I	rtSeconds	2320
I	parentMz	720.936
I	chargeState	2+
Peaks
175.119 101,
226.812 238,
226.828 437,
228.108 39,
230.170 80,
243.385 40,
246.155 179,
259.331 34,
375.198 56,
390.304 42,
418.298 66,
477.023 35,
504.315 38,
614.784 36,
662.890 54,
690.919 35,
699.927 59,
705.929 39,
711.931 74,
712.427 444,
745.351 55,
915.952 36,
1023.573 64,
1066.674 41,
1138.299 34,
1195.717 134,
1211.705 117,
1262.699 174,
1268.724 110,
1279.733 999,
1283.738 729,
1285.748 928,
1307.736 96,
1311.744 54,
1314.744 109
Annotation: 175.12: y1 +R; 246.16: y2 +A; 375.20: y3 +E; 1023.57: y6 +SK[TMTpro]E; 418.30: b1 +[TMTpro]-L; 1066.67: b4 +SK[TMTpro]E; 1195.72: b5 +E; 390.30: a1; 711.93: p-H2O^2; 712.43: p-NH3^2
Sequence: [TMTpro]-LSK[TMTpro]EEAR [95%]
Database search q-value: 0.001; Stretches of unproven order: S2-E4

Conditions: The digesting enzyme was trypsin. Instrument = Orbitrap Fusion Lumos.